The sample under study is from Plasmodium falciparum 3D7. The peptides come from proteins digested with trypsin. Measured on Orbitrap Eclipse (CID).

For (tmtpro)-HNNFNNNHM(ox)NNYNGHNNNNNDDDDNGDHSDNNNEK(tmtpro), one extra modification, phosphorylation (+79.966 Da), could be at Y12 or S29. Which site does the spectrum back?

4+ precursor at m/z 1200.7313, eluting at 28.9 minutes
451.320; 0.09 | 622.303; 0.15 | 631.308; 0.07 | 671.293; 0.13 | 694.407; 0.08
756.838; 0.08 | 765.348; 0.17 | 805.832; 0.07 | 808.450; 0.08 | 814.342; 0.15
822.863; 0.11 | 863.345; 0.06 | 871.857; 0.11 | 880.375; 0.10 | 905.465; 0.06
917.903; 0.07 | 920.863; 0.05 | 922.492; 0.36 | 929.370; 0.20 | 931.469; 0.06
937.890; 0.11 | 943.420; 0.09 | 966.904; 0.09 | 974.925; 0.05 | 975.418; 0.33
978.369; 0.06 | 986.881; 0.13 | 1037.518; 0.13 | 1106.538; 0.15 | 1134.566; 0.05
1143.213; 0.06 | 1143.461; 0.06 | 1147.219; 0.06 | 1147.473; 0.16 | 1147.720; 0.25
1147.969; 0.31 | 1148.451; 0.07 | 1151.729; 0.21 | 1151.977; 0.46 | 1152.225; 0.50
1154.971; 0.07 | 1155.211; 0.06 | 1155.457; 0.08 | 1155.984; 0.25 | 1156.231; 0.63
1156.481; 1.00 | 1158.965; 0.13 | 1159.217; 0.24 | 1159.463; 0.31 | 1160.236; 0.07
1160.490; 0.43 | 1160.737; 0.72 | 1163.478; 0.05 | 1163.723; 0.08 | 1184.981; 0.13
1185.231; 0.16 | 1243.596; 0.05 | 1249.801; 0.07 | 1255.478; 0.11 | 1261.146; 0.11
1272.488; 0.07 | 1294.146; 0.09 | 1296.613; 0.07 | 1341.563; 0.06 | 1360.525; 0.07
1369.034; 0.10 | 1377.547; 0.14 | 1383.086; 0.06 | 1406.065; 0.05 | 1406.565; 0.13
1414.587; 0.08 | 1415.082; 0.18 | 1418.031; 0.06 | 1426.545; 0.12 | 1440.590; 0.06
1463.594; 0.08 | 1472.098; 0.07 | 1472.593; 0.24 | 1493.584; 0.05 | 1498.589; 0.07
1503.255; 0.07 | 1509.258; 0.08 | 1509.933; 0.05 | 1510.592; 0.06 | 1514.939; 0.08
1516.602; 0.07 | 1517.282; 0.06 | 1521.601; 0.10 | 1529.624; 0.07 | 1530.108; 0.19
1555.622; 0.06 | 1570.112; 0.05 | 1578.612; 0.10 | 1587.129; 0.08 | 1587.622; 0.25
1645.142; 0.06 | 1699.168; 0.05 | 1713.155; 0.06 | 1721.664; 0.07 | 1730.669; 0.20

It is on S29, making the peptide (tmtpro)-HNNFNNNHM(ox)NNYNGHNNNNNDDDDNGDHS(ph)DNNNEK(tmtpro). y(11)^2+ at 814.342, y(13)^2+ at 929.370 and y(14)^2+ at 986.881 will fit S29 but will not fit Y12.

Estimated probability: 99%
Interpreted peaks:
  451.320 y(1)
  622.303 y(8)-H3PO4^2+
  671.293 y(8)^2+
  694.407 y(3)
  765.348 y(11)-H3PO4^2+
  805.832 y(11)-NH3^2+
  808.450 y(4)
  814.342 y(11)^2+
  822.863 y(12)-H3PO4^2+
  863.345 y(12)-NH3^2+
  871.857 y(12)^2+
  880.375 y(13)-H3PO4^2+
  905.465 y(5)-NH3
  917.903 b(12)^2+
  920.863 y(13)-NH3^2+
  922.492 y(5)
  929.370 y(13)^2+
  931.469 b(5)
  937.890 y(14)-H3PO4^2+
  974.925 b(13)^2+
  978.369 y(14)-NH3^2+
  986.881 y(14)^2+
  1037.518 y(6)
  1106.538 y(7)-H3PO4
  1243.596 y(8)-H3PO4
  1272.488 y(19)^2+
  1296.613 b(8)
  1341.563 y(8)
  1406.065 b(21)-NH3^2+
  1406.565 b(21)-NH3^2+ isotope
  1414.587 b(21)^2+
  1415.082 b(21)^2+ isotope
  1418.031 y(22)-NH3^2+
  1426.545 y(22)^2+
  1463.594 b(22)-NH3^2+
  1472.098 b(22)^2+
  1472.593 b(22)^2+ isotope
  1529.624 b(23)^2+
  1578.612 b(24)-NH3^2+
  1587.129 b(24)^2+
  1587.622 b(24)^2+ isotope
  1721.664 b(27)-NH3^2+